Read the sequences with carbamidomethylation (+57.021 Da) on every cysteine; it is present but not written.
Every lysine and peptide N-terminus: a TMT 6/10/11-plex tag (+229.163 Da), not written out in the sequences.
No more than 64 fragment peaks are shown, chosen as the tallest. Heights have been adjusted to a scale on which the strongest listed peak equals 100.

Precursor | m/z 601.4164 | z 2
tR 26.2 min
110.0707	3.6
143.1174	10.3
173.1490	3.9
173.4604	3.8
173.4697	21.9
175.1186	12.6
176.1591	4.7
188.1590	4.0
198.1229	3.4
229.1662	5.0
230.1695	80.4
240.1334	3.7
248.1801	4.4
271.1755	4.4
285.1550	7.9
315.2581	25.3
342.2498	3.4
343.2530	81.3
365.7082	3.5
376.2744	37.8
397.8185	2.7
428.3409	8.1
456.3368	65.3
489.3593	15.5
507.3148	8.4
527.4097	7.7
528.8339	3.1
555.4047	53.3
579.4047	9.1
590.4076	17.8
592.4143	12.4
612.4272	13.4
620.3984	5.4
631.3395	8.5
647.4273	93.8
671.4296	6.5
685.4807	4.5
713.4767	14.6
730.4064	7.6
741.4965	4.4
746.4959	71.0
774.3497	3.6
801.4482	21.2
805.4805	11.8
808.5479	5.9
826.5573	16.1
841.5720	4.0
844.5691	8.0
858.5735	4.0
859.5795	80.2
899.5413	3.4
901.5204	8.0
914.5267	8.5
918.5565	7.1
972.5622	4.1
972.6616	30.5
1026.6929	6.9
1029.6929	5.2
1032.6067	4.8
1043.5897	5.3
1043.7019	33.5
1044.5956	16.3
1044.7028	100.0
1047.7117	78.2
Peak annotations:
  230.1695 whole tag
  315.2581 a1
  343.2530 b1
  376.2744 y1
  428.3409 a2
  456.3368 b2
  489.3593 y2
  527.4097 a3
  555.4047 b3
  590.4076 y3
  592.4143 precursor-H2O++
  612.4272 b4
  647.4273 y4
  685.4807 a5
  713.4767 b5
  746.4959 y5
  808.5479 b6-H2O
  826.5573 b6
  841.5720 y6-H2O
  859.5795 y6
Interpretation: LLVGTLK
Reliability: 99%
Runners-up: none
Mods: only the fixed ones
Molecular formula: C51[13C]8H106N10[15N]2O13
Share of listed intensity explained: 58%
Protein match: Putative membrane bound hemoprotein (CTHT_0041440, G0SA93)
Position in protein: 72-78
Measured neutral mass: 1200.818 Da
Order taken from the database: none
Another precursor seems to contribute: ACGIVAILR, 2+, precursor 601.37. Ions: y1 175.1186, b4 631.3395, b5 730.4064, y7 741.4965, b6 801.4482, y8 901.5204, b7 914.5267

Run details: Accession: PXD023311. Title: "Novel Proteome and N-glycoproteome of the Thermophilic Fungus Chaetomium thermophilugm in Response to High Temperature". Species: Thermochaetoides thermophila. Sample details: strain: CGMCC 3.17990; material: mycelium; medium: CCM medium; time: 3 days growth; temperature: 30, 50 and 55 °C mixed in one TMT set; fraction: 17. Proteins were cut into peptides with trypsin. Spectra were acquired by HCD fragmentation; the instrument was Q Exactive Plus.